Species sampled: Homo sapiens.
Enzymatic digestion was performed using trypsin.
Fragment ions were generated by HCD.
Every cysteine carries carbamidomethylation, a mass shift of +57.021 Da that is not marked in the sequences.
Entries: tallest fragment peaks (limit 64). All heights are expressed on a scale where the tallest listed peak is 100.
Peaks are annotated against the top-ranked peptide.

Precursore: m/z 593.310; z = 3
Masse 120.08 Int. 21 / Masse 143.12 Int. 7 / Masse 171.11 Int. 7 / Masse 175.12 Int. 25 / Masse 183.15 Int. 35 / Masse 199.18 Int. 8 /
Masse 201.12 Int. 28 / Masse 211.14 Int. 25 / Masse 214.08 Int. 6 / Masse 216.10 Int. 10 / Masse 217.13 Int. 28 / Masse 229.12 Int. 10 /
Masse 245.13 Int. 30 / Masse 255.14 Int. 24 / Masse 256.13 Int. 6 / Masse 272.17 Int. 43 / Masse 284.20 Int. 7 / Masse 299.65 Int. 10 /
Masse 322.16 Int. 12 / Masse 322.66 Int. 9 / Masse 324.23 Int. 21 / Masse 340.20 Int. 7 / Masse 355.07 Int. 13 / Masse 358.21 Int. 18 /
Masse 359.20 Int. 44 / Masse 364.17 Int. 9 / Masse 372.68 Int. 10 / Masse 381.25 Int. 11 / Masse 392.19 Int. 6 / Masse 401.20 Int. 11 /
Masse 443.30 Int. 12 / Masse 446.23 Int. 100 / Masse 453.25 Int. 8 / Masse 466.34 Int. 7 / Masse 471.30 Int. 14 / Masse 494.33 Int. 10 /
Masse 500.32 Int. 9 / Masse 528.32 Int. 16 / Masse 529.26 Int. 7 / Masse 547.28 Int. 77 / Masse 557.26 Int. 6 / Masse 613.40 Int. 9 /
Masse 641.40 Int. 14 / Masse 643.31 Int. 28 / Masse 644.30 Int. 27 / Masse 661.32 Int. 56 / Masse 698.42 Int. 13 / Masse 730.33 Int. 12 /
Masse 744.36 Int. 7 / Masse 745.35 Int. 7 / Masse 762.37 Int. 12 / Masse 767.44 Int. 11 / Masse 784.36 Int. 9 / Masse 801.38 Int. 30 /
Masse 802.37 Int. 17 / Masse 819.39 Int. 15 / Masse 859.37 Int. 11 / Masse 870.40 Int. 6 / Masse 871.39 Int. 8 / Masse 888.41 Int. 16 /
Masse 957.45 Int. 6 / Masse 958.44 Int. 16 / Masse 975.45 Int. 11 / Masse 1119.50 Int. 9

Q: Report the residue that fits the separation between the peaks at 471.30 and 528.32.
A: The gap amounts to 57.02; the matching residue is glycine (G) at residue mass 57.02.

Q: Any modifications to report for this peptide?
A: No, none.

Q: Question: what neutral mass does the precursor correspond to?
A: 1776.908 Da, calculated as (m/z − 1.00728) × 3.

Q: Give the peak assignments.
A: y1 +R 175.12, y2 +P 272.17, y3 +S 359.20, y4 +S 446.23, y5 +T 547.28, y6 +N 661.32, y7 +T 762.37, y8 +G 819.39, b2 +FP 245.13, b3 +I 358.21, b4 +L 471.30, b5 +G 528.32, b6 +L 641.40, b7 +G 698.42, y2-NH3 255.14, y6-H2O 643.31, y6-NH3 644.30, y6-H2O²⁺ 322.16, y7-H2O 744.36, y7-NH3 745.35, y7-H2O²⁺ 372.68, y8-H2O 801.38, y8-NH3 802.37, y8-H2O²⁺ 401.20, y9-H2O 888.41, y10-H2O 975.45, y12-H2O 1119.50, b3-H2O 340.20, b8-H2O 767.44, a2 217.13, a4 443.30, a5 500.32, a6 613.40, int LG-CO 143.12, int LG 171.11, int PI-CO 183.15, int PI 211.14, int TN 216.10, int ILG 284.20, int PIL 324.23, int PILG 381.25, int PILGL 494.33, immonium F 120.08

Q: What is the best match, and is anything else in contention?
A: FPILGLGSSSGTNTSSPR, probability 90%

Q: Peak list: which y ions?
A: y1, y2, y3, y4, y5, y6, y7 and y8.

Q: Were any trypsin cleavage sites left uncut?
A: Zero missed sites.

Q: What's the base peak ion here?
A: m/z 446.23 corresponds to y4, i.e. the last 4 residues (SSPR), charge 1+.